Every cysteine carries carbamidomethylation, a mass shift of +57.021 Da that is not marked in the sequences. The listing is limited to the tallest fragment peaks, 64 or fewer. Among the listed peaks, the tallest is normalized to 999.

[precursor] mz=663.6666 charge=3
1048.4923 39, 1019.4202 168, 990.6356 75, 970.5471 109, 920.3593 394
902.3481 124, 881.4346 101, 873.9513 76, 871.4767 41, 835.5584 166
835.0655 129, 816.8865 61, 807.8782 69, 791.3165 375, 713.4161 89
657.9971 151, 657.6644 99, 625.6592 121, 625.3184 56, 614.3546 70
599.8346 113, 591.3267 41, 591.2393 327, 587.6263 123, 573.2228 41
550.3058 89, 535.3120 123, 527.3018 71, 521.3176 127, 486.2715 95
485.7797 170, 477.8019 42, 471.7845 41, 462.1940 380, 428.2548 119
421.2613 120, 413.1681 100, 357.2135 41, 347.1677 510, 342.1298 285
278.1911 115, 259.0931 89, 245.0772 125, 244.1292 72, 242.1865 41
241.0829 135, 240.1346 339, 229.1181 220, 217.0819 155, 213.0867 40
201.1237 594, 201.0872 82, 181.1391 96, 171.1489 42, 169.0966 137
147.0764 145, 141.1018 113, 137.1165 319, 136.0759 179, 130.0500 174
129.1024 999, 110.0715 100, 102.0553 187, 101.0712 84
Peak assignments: y3 at 347.17; y4 at 462.19; y5 at 591.24; y7 at 791.32; y8 at 920.36; y9 at 1019.42; y14 2+ at 816.89; y15 3+ at 587.63; y16 3+ at 625.32; b2 at 229.12; b3 at 357.21; b5 at 614.35; b7 at 871.48; b8 at 970.55; b8 2+ at 485.78; b9 2+ at 535.31; b10 2+ at 599.83; y5-H2O at 573.22; y8-H2O at 902.35; y14-H2O 2+ at 807.88; b10-NH3 2+ at 591.33; a2 at 201.12; prec-H2O 3+ at 657.66; prec-NH3 3+ at 658.00; internal EA at 201.09; internal EN(deam)-CO at 217.08; internal EE-H2O at 241.08; internal LK at 242.19; internal EN(deam) at 245.08; internal EE at 259.09; immonium E at 102.06
Assignment: DLKEKKEVVEEAEN(deam)GRD
Confidence: 99%
Could also be: none in contention
Modifications: deamidation on N14; Chemical formula: C82H137N23O34; Calculated monoisotopic mass: 1987.9698 Da; Intensity explained: 52%; Bonds covered: 11 of 16; Source protein: Prothymosin alpha (PTMA, P06454); Measured neutral mass: 1987.978 Da; Stretches of unproven order: E4-K5, K6-E7, E11-A12, G15-D17

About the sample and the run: Material from Homo sapiens was analysed. Conditions of this sample: material: cell lysate; method: SILAC, Q Exactive; silac pair: MCF-10A vs MCF-7. Frag. method: HCD.